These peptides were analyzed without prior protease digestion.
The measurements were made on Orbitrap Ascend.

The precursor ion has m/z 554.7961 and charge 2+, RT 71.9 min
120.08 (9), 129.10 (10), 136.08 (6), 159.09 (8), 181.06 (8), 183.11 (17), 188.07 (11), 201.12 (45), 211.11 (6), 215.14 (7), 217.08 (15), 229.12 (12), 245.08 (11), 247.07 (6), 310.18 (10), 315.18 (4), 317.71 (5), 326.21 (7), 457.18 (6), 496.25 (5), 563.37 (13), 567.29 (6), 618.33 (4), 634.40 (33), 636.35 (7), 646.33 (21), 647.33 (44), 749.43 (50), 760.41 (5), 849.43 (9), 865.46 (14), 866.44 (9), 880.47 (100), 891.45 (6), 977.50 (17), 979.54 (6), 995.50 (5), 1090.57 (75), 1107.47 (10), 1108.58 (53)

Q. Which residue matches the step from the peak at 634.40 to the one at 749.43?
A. Peak-to-peak difference 115.03; matches aspartate (D), residue mass 115.03.

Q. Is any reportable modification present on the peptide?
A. Negative.

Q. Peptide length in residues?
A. Residues: 9.

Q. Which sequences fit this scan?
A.
* EVMDAFRKI, 99%

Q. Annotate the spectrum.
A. 120.08 Imm-F, 201.12 a2, 211.11 b2-H2O, 229.12 b2, 247.07 internal MD, 317.71 y5(2+), 457.18 b4-H2O, 563.37 y4, 634.40 y5, 749.43 y6, 880.47 y7, 977.50 b8, 979.54 y8, 1108.58 prec

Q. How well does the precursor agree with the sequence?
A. Using the theoretical m/z of 554.7946, one obtains an error of +2.7 ppm.

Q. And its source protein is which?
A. Transcriptional adapter 3 (TADA3, O75528), residues 390 to 398.

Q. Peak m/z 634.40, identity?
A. m/z 634.40 represents y5, namely the last 5 residues (AFRKI), charge 1+.